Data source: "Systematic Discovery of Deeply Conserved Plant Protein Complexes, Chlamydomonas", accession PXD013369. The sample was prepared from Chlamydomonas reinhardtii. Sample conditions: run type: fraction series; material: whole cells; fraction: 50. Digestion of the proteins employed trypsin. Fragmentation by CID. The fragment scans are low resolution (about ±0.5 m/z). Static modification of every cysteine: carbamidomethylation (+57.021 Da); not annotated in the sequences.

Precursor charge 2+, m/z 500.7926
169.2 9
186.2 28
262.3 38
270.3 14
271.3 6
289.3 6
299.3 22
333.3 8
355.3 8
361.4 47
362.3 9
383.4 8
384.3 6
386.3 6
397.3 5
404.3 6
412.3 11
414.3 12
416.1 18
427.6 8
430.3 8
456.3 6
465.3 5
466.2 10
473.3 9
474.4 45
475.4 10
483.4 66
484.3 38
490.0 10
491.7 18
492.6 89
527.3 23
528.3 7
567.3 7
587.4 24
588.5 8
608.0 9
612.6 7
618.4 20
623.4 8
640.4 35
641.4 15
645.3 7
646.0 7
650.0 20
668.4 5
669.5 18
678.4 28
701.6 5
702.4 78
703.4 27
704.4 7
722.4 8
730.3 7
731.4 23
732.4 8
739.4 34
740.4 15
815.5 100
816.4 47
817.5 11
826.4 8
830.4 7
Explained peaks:
* 262.3 = y2 +SR
* 361.4 = y3 +V
* 474.4 = y4 +L
* 587.4 = y5 +L
* 702.4 = y6 +D
* 815.5 = y7 +L
* 186.2 = b2 +GQ
* 299.3 = b3 +L
* 414.3 = b4 +D
* 527.3 = b5 +L
* 640.4 = b6 +L
* 739.4 = b7 +V
* 826.4 = b8 +S
* 456.3 = y4-18
* 169.2 = b2-17
* 397.3 = b4-17
* 623.4 = b6-17
* 722.4 = b7-17
* 386.3 = a4
* 362.3 = y3 isotope
* 475.4 = y4 isotope
* 528.3 = b5 isotope
* 588.5 = y5 isotope
* 641.4 = b6 isotope
* 703.4 = y6 isotope
* 740.4 = b7 isotope
* 816.4 = y7 isotope
Proposed sequence: GQLDLLVSR [0.99]
PTMs: none; Explained intensity: 55%; Bond coverage: 7 of 8; Source protein: Uncharacterized protein (CHLRE_06g278255v5, A0A2K3DPC8); Protein positions: 852-860; Residues the ladder does not order: G1-Q2